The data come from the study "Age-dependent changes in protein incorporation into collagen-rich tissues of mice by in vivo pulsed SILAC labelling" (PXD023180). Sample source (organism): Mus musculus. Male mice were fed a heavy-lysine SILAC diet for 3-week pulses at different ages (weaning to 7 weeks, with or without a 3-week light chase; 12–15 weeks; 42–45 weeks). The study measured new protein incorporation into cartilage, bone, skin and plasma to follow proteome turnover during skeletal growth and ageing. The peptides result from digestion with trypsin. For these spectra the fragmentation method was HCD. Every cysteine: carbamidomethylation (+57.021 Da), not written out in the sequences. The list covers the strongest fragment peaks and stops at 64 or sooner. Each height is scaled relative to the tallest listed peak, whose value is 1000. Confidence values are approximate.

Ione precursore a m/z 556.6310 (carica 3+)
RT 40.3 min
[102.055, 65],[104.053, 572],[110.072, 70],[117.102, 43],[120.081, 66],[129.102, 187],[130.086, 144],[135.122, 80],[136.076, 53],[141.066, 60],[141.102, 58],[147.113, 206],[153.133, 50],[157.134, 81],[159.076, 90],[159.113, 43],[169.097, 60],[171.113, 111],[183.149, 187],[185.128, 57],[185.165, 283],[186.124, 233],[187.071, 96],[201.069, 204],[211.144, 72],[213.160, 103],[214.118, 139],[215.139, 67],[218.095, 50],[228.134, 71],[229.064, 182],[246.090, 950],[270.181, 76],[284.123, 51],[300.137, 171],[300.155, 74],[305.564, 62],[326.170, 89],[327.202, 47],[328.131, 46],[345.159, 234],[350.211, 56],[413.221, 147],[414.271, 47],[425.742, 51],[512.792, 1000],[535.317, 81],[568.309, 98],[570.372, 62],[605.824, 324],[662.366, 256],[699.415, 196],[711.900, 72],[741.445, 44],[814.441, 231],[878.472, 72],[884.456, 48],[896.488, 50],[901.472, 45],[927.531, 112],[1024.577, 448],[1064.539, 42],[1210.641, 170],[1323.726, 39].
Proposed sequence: MNVIGEPIDERGPIK
Match confidence: secure, 99%
Alternatives: none in contention
Calculated monoisotopic mass: 1666.8712 Da; Intensity explained: 80%; Cleavages seen: 10 of 14; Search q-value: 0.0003; Source protein: ATP synthase F(1) complex catalytic subunit beta, mitochondrial (Atp5f1b, P56480); Location: 145-159; Organism: Mus musculus; Neutral mass: 1666.871 Da; Peptide ends: one end was not made by the enzyme
Assigned peaks:
y9 2+: 512.792
b2: 246.090
imm(M): 104.053
y9: 1024.577
y11 2+: 605.824
VI-CO internal: 185.165
y12 2+: 662.366
b3: 345.159
NV-CO internal: 186.124
y7: 814.441
y1: 147.113
y6: 699.415
PI-CO internal: 183.149
y1-H2O: 129.102
b2-NH3: 229.064
y11: 1210.641
y1-NH3: 130.086
NV internal: 214.118
y8: 927.531
IG internal: 171.113
VI internal: 213.160
y10-H2O 2+: 568.309
GE internal: 187.071
GE-CO internal: 159.076
PID internal: 326.170
VIG internal: 270.181
IGE internal: 300.155
y13 2+: 711.900
PI internal: 211.144
imm(E): 102.055
y5: 570.372
y6 2+: 350.211
GEP internal: 284.123
a2: 218.095
NVI internal: 327.202
y4: 414.271
b3-NH3: 328.131
y12: 1323.726